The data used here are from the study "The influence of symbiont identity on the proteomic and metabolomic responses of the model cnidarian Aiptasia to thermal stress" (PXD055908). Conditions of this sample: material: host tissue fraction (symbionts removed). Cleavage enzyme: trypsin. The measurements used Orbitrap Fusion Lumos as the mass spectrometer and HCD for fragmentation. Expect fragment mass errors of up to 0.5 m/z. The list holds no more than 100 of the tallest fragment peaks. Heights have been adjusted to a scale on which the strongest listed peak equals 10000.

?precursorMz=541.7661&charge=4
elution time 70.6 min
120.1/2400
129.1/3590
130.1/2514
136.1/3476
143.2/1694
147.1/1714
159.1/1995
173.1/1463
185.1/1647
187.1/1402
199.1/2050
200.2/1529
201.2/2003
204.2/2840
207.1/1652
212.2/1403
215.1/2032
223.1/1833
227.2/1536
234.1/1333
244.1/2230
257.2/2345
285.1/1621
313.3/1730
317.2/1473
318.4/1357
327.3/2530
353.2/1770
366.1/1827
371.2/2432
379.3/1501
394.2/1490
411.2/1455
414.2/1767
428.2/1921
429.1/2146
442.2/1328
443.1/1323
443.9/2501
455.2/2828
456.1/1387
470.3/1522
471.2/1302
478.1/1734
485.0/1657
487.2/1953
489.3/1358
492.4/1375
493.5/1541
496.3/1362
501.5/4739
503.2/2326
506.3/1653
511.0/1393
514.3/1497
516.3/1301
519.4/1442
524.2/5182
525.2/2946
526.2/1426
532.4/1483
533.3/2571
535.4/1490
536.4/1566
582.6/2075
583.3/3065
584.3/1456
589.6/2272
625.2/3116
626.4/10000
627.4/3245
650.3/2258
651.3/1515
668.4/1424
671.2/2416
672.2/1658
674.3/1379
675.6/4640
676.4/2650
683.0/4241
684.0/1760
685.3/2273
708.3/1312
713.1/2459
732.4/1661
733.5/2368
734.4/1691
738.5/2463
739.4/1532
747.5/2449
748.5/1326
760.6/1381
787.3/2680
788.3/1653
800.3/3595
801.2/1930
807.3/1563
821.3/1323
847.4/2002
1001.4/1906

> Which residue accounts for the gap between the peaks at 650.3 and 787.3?
The observed gap, 137.0, agrees with the residue mass of histidine (H), 137.1.

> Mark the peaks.
626.4 y10++ | 524.2 b5-H2O | 501.5 y8++ | 683.0 y11++ | 800.3 b7 | 129.1 y1-H2O | 136.1 Imm-Y | 204.2 y2 | 455.2 b4 | 787.3 y6 | 747.5 y12++ | 671.2 b6 | 503.2 y4 | 650.3 y5 | 244.1 b2 | 801.2 b7 iso1 | 1001.4 y8 | 147.1 y1 | 788.3 y6 iso1 | 317.2 y3

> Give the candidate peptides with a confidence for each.
KDPNSEELSYDVHFWIGK
P(correct): 99%

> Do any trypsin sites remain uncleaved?
1, C-terminal to K1.